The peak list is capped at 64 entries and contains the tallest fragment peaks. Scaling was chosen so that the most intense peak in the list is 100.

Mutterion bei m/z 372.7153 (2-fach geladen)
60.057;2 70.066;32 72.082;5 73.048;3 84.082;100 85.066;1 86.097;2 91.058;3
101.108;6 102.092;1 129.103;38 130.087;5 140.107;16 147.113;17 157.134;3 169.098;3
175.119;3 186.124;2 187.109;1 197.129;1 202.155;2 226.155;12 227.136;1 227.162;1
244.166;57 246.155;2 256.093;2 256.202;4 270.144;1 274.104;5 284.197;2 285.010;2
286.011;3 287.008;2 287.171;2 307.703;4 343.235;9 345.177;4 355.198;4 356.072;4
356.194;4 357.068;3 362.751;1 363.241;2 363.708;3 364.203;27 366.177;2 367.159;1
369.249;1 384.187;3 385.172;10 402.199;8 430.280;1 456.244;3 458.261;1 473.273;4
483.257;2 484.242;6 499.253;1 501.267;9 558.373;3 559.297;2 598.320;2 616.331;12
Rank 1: KGTDVPK, 0.99
Mods: none; Precursor mass error: -2.3 ppm; Bond coverage: 6 of 6; Precursor neutral mass: 743.416 Da; Residues the ladder does not order: none
Fragment annotation: 147.11 (y1), 244.17 (y2), 343.24 (y3), 458.26 (y4), 616.33 (y6), 186.12 (b2), 287.17 (b3), 402.20 (b4), 501.27 (b5), 598.32 (b6), 129.10 (y1-H2O), 130.09 (y1-NH3), 226.16 (y2-H2O), 227.14 (y2-NH3), 169.10 (b2-NH3), 270.14 (b3-NH3), 384.19 (b4-H2O), 385.17 (b4-NH3), 483.26 (b5-H2O), 484.24 (b5-NH3), 101.11 (a1), 473.27 (a5), 363.71 (precursor-H2O++), 364.20 (precursor-NH3++), 197.13 (VP internal), 256.09 (GTD-H2O internal), 274.10 (GTD internal), 70.07 (imm. P), 72.08 (imm. V), 84.08 (imm. K-NH3)

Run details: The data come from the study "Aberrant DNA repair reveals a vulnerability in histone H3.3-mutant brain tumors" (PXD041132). The sample was obtained from Homo sapiens. Sample details: strain: U2OS; material: cells (histone gel bands from total extract). Proteins were proteolysed with trypsin. Recorded with HCD fragmentation (instrument: Q Exactive HF).